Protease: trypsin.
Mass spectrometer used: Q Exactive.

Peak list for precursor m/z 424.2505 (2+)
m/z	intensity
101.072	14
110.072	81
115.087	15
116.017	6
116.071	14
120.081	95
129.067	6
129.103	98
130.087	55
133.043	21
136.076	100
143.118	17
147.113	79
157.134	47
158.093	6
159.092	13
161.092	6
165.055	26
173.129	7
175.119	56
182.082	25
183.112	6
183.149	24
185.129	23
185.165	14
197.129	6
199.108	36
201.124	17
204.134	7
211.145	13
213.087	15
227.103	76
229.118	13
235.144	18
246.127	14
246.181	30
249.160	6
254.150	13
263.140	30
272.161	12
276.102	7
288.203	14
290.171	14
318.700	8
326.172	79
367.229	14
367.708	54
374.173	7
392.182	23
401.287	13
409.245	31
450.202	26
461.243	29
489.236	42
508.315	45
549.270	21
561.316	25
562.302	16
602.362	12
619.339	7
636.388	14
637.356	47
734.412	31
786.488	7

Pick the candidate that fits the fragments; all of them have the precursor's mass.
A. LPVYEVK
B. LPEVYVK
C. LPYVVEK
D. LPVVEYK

Option B.

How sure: firm, 99%
Ion assignments: 129.103 (y1-H2O); 130.087 (y1-NH3); 136.076 (Y immonium); 147.113 (y1); 183.149 (a2); 211.145 (b2); 246.181 (y2); 326.172 (int(PEV)); 367.708 (y6(2+)); 374.173 (int(EVY-H2O)); 392.182 (int(EVY)); 409.245 (y3); 489.236 (int(PEVY)); 508.315 (y4); 637.356 (y5); 734.412 (y6)